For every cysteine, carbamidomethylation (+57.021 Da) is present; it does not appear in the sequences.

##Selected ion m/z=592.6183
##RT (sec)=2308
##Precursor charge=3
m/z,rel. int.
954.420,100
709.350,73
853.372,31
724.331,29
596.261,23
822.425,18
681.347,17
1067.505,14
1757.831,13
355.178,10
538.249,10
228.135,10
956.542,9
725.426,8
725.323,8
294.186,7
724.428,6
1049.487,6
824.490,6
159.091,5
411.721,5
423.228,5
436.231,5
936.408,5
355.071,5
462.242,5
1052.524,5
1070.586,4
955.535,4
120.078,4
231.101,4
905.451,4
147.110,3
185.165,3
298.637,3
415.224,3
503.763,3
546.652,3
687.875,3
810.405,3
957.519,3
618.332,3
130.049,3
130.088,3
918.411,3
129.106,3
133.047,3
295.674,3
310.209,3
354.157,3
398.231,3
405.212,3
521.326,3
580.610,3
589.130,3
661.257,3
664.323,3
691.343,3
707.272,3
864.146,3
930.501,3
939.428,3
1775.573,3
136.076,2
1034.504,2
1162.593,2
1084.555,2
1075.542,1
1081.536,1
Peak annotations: immonium F at 120.078, y1-NH3 at 130.088, y1 at 147.110, immonium W at 159.091, y2 at 294.186, b6++ at 298.637, y5-NH3++ at 354.157, b7++ at 355.178, y3-H2O at 405.212, b8++ at 411.721, y3 at 423.228, b5 at 436.231, b9++ at 462.242, y4 at 538.249, b6 at 596.261, a7 at 681.347, b7-H2O at 691.343, b7 at 709.350, y5 at 724.331, b8 at 822.425, y6 at 853.372, b9-H2O at 905.451, y7-H2O at 936.408, y7 at 954.420, b10-H2O at 1034.504, y8-H2O at 1049.487, b10 at 1052.524, y8 at 1067.505, y9-H2O at 1162.593
Candidate: GAHGICILTEWDEFK
Posterior probability: 99%
Mods: only the fixed ones
Molecular formula: C80H118N20O24S
Calculated mass: 1774.8349 Da
Cleavages seen: 10 of 14
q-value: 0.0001
Protein match: UDP-glucose 6-dehydrogenase (CEY00_Acc05786, A0A2R6RKH1)
Location: 412-426
Measured neutral mass: 1774.833 Da
Stretches of unproven order: G1-I5

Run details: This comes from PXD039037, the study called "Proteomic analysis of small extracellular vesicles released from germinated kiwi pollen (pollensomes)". The sample was prepared from Actinidia chinensis. Extracellular vesicles (pollensomes) were isolated from the medium of kiwi pollen germinated in vitro and profiled by proteomics. The aim was to characterise the vesicle proteome and its markers such as ALIX homolog. Experimental condition: material: extracellular vesicles from pollen; treatment: germinated pollen; medium: germination medium (10% sucrose, boric acid, calcium nitrate). Enzyme: trypsin. Recorded on TripleTOF 6600.